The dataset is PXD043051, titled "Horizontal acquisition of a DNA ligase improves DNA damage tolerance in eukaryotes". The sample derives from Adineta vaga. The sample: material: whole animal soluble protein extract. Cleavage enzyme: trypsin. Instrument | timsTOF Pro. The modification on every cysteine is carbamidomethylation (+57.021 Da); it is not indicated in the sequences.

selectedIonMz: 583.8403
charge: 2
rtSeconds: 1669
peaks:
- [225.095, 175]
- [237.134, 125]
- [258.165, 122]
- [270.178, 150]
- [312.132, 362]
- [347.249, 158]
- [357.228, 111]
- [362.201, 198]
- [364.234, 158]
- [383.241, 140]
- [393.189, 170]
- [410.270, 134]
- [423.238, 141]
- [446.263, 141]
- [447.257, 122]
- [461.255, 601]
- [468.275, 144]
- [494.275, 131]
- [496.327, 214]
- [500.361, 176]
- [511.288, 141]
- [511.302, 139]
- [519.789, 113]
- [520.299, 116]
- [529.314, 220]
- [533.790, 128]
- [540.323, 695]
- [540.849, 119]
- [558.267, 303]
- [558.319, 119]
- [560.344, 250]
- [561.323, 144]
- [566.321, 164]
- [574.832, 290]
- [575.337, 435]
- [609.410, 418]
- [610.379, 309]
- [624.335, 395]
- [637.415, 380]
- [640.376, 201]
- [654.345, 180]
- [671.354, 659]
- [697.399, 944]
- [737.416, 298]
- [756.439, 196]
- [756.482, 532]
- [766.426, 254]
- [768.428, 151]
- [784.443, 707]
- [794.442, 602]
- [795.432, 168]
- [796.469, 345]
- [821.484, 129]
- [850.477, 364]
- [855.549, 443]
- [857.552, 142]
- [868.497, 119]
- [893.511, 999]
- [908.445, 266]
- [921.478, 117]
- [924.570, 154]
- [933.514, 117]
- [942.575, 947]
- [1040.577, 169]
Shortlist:
  SHSVFLIHVK (confidence 99%)
Modified residues: none; Elemental formula: C55H87N15O13; Precursor error: +4.5 ppm; Share of listed intensity explained: 43%; Bonds covered: 8 of 9; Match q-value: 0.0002; Measured neutral mass: 1165.666 Da; Residues the ladder does not order: V9-K10
Fragment assignments: 942.575: y8 | 784.443: b7 | 540.323: y9 2+ | 671.354: b6 | 461.255: b8 2+ | 756.482: y6 | 855.549: y7 | 609.410: y5 | 312.132: b3 | 558.267: b5 | 574.832: precursor-H2O 2+ | 766.426: b7-H2O | 496.327: y4 | 756.439: a7 | 225.095: b2 | 393.189: b4-H2O | 364.234: LIH internal | 924.570: y8-H2O | 383.241: y3 | 511.302: FLIH internal | 237.134: HV internal